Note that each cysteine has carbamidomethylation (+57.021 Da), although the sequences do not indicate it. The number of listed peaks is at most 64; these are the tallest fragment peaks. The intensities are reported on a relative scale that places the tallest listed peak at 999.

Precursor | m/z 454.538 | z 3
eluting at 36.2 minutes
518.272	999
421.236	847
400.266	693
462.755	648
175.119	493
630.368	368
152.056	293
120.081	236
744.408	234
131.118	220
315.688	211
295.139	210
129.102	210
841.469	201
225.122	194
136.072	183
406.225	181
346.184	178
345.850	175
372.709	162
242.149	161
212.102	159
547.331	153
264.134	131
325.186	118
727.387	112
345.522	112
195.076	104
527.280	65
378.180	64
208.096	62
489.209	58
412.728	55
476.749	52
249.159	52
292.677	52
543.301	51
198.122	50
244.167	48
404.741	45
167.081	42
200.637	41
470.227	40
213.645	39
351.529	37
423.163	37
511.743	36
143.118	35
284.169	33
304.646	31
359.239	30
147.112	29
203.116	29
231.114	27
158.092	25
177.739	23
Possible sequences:
#1 LQT(ph)PNT(ph)FPKR 0.99
Modified residues: phosphorylation on T3 and phosphorylation on T6
Formula: C54H90N16O21P2
Theoretical neutral mass: 1360.5942 Da
Share of listed intensity explained: 48%
Backbone bonds with an ion: 5 of 9
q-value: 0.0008
Source protein: Nucleolar and coiled-body phosphoprotein 1 (NOLC1, Q14978)
Position in protein: 605-614
Taxon: Homo sapiens
Measured neutral mass: 1360.592 Da
Marked peaks:
m/z 175.119: y1
m/z 400.266: y3
m/z 200.637: y3²⁺
m/z 547.331: y4
m/z 470.227: y7²⁺
m/z 242.149: b2
m/z 423.163: b3
m/z 158.092: y1-NH3
m/z 630.368: y5-H3PO4
m/z 315.688: y5-H3PO4²⁺
m/z 744.408: y6-H3PO4
m/z 372.709: y6-H3PO4²⁺
m/z 841.469: y7-H3PO4
m/z 421.236: y7-H3PO4²⁺
m/z 511.743: y8-H3PO4²⁺
m/z 225.122: b2-NH3
m/z 325.186: b3-H3PO4
m/z 212.102: int PN
m/z 120.081: immonium F

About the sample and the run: Organism: Homo sapiens. Sample details: material: cancer cell line. The proteins underwent trypsin digestion. The peptides were measured on Q Exactive Plus.